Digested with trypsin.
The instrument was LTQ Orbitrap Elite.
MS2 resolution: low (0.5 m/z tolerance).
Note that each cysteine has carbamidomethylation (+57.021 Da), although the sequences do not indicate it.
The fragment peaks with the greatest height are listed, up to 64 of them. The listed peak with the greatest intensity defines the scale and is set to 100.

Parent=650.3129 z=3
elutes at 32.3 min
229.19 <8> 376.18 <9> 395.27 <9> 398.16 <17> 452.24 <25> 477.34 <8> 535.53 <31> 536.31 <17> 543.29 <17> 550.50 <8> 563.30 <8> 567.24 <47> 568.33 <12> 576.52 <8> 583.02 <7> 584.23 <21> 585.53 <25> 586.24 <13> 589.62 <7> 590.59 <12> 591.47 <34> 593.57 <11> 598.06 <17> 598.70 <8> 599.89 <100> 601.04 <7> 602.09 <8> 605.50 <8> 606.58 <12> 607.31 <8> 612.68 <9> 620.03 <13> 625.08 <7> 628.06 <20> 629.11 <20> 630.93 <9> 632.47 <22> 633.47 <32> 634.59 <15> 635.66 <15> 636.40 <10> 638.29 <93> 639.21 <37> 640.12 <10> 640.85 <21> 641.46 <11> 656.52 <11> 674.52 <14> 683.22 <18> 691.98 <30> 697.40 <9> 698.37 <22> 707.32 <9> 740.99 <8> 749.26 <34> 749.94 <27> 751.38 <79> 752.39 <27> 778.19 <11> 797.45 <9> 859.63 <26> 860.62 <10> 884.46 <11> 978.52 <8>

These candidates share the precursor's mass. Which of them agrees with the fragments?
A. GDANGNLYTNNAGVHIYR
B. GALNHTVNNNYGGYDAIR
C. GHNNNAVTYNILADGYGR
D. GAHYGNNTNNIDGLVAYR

It is C, GHNNNAVTYNILADGYGR.

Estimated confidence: 99%
Peak identities: 395.27 [y3] | 452.24 [y4] | 477.34 [b9-H2O++] | 543.29 [b10++] | 567.24 [y5] | 568.33 [y5 M+1] | 599.89 [b11++] | 638.29 [y6] | 639.21 [y6 M+1] | 656.52 [b12++] | 691.98 [b13++] | 707.32 [b7] | 749.26 [b14++] | 751.38 [y7] | 752.39 [y7 M+1] | 778.19 [b15++] | 859.63 [b16++] | 978.52 [y9]